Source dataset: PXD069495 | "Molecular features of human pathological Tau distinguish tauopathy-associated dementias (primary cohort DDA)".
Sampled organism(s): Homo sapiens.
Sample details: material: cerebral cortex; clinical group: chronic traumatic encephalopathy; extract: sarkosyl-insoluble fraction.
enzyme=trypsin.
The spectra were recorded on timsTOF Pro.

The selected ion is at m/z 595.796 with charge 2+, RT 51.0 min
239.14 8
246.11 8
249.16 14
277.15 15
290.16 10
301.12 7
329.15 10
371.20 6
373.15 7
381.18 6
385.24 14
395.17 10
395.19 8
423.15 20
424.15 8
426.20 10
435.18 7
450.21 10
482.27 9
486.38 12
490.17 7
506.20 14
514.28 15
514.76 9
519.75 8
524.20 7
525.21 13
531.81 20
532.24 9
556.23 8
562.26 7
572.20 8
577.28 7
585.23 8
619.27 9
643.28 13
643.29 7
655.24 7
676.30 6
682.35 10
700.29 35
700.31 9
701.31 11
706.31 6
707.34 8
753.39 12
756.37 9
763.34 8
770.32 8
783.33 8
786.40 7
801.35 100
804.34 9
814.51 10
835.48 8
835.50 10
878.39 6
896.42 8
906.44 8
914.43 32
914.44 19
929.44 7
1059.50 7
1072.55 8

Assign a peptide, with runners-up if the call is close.
YLLTGSYDMK (99%)

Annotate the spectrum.
y7 801.35, y6 700.29, y8 914.43, b2 277.15, a2 249.16, internal LLTG 385.24, y5 643.28, y8-H2O 896.42, y4 556.23, y7-H2O 783.33

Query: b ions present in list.
b2.

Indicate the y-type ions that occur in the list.
y4, y5, y6, y7 and y8.

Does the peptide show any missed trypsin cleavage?
No site was missed.

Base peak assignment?
Identity of m/z 801.35: y7 - the last 7 residues (TGSYDMK), charge 1+.